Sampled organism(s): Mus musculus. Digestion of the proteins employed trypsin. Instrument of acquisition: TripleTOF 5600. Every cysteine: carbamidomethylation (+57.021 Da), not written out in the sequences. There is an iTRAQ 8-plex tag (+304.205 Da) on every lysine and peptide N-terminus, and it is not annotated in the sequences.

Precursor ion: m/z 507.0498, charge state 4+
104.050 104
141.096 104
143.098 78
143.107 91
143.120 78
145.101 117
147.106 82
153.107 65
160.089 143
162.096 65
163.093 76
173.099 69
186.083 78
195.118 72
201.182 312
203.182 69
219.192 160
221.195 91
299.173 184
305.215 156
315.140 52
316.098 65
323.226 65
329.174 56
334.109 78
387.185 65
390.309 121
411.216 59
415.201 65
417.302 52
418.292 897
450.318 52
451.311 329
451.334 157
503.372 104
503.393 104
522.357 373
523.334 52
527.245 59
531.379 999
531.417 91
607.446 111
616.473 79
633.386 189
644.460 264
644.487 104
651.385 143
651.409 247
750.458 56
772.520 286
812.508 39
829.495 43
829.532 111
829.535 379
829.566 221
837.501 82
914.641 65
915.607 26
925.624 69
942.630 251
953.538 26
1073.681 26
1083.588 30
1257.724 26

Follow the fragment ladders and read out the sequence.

Neutral precursor mass: 2024.170 Da, from m/z 507.0498 at charge 4+.

For the y series, read from the C-terminus and start from water plus a proton (19.018):
y1 451.311: +432.293 = K(+304.21)
y2 522.357: +71.046 = A
y3 651.409: +129.052 = E
y4 750.458: +99.049 = V
y5 837.501: +87.043 = S
Last y ion to whole peptide (MH+): 1187.68 = a gap, left open

The b ladder begins at 1.007 (a proton) and is read from the N-terminus:
b1 418.292: +417.285 = L/I with the terminal +304.21
b2 531.379: +113.087 = L/I
b3 644.460: +113.081 = L/I
b4 772.520: +128.060 = Q
b5 829.535: +57.015 = G
b6 942.630: +113.095 = L/I
b7 1073.681: +131.051 = M

Between the cleavages of b 1073.681 and y 837.501, by the precursor mass: 115.00 = D

The assignment is LLLQGLMDSVEAK, and calculation gives its mass as 2024.180 Da. The masses do not tell L from I, so that choice is not read from the ladders.

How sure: confident, 99%
Peak assignments:
* 531.379 = b2
* 418.292 = b1
* 829.535 = b5
* 522.357 = y2
* 451.311 = y1
* 772.520 = b4
* 644.460 = b3
* 942.630 = b6
* 651.409 = y3
* 633.386 = y3-H2O
* 390.309 = a1
* 503.393 = a2
* 837.501 = y5
* 616.473 = a3
* 387.185 = internal SVEA
* 750.458 = y4
* 812.508 = b5-NH3
* 1073.681 = b7
* 1257.724 = b9-H2O